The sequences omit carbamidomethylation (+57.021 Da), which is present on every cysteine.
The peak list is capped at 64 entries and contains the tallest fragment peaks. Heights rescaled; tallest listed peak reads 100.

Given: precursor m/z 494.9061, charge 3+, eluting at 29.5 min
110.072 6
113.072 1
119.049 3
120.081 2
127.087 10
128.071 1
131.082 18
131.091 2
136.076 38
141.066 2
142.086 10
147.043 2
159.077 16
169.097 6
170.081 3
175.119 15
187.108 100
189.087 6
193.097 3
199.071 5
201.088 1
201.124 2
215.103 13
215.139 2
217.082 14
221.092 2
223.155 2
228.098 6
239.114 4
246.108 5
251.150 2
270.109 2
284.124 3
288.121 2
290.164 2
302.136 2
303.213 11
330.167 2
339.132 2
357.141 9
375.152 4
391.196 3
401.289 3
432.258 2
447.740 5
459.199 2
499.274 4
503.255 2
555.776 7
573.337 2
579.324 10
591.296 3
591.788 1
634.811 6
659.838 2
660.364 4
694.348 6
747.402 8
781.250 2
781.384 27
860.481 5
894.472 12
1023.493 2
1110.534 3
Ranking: {"DVSASEISDFEKR": 0.99}
PTMs: none | Molecular formula: C62H99N17O25 | Calculated monoisotopic mass: 1481.6998 Da | Precursor mass error: -2.2 ppm | Matched intensity: 69% | Bonds covered: 11 of 12 | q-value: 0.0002 | Measured neutral mass: 1481.696 Da | Stretches of unproven order: D1-V2
Peak identities:
- 187.11: a2
- 781.38: y6
- 131.08: int SA-CO
- 159.08: int SA
- 175.12: y1
- 217.08: int SE
- 215.10: b2
- 894.47: y7
- 303.21: y2
- 579.32: y4
- 555.78: y9++
- 189.09: int SE-CO
- 634.81: y11++
- 694.35: y5
- 228.10: int SAS-H2O
- 447.74: y7++
- 246.11: int SAS
- 199.07: int SE-H2O
- 375.15: int SASE
- 1110.53: y9
- 284.12: b3-H2O
- 391.20: y6++
- 591.30: y10++
- 1023.49: y8
- 503.26: y8-H2O++
- 288.12: int ASE
- 432.26: y3
- 270.11: int ASE-H2O
- 201.12: int IS
- 141.07: int SA-H2O
- 302.14: b3
- 120.08: imm(F)
- 330.17: int SEI
- 290.16: y4++
Likely also present: YGYTHLSSGDLLR, 3+, precursor 494.58. Ions: b2 221.09, y3 401.29, y5 573.34, y6 660.36, y7 747.40, y8 860.48

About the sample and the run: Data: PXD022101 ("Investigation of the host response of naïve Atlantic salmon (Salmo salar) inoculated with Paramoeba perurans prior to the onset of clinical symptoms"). The biological material was derived from Salmo salar. The sample: material: blood serum. Digestion enzyme: trypsin. Instrument: Q Exactive, HCD.